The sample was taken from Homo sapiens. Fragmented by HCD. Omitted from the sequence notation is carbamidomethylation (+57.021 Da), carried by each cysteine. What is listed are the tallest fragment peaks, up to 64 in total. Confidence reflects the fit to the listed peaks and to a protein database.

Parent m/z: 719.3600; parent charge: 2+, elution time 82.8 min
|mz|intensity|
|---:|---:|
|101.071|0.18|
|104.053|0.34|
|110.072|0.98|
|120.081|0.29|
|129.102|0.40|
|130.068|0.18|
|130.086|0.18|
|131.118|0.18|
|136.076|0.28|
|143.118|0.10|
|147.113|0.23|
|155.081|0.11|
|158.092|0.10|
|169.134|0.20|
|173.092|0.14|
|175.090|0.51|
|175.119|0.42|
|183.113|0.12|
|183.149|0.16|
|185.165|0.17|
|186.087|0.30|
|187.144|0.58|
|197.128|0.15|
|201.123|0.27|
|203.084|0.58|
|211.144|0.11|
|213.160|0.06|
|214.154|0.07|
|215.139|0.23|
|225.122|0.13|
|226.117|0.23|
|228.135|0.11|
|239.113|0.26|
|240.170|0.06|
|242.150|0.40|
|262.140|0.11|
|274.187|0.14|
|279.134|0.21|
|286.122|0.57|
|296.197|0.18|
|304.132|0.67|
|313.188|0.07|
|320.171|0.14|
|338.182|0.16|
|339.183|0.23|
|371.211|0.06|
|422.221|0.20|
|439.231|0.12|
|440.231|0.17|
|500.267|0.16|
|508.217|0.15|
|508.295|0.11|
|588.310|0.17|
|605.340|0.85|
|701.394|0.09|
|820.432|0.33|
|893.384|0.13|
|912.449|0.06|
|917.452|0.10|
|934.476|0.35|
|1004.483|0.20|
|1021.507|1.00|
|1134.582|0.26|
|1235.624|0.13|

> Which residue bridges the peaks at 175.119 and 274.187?
The step is 99.068; valine (V) has residue mass 99.068 and matches it.

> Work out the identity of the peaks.
175.12 → y1
274.19 → y2
508.30 → y4
605.34 → y5
820.43 → y7
934.48 → y8
1021.51 → y9
1134.58 → y10
1235.62 → y11
203.08 → b2
304.13 → b3
158.09 → y1-NH3
588.31 → y5-NH3
917.45 → y8-NH3
1004.48 → y9-NH3
286.12 → b3-H2O
175.09 → a2
155.08 → int AT-H2O
173.09 → int AT
183.11 → int LS-H2O
187.14 → int TL-CO
197.13 → int TL-H2O
201.12 → int LS
215.14 → int TL
104.05 → imm. M
120.08 → imm. F

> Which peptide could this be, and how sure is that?
#1 MATLSNTNPSFVR, probability 99%

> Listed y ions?
y1, y2, y4, y5, y7, y8, y9, y10 and y11.

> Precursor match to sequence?
Computed m/z 719.3614, giving -1.9 ppm error.